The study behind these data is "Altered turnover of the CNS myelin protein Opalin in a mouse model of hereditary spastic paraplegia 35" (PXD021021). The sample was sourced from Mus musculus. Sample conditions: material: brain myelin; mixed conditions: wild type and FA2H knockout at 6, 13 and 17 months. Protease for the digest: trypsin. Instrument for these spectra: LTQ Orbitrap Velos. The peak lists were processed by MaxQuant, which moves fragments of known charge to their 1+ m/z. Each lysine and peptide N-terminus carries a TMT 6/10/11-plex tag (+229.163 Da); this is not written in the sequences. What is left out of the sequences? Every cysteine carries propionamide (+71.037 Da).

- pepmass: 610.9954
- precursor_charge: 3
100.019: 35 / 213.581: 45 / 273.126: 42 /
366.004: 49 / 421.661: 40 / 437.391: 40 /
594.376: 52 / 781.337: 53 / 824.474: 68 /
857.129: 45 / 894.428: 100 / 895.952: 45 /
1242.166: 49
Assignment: DFDCIITEFAK [90%]
Chemical formula: C78[13C]8H133N15[15N]2O24S
Calculated monoisotopic mass: 1829.9639 Da
Precursor mass error: +0.2 ppm
Matched intensity: 41%
Source protein: Leucine-rich glioma-inactivated protein 1 (Lgi1, Q9JIA1)
Stretches of unproven order: D1-C4, T7-E8, F9-K11
Peak assignments: y3 (594.376); b4 (781.337); y5 (824.474); b5 (894.428)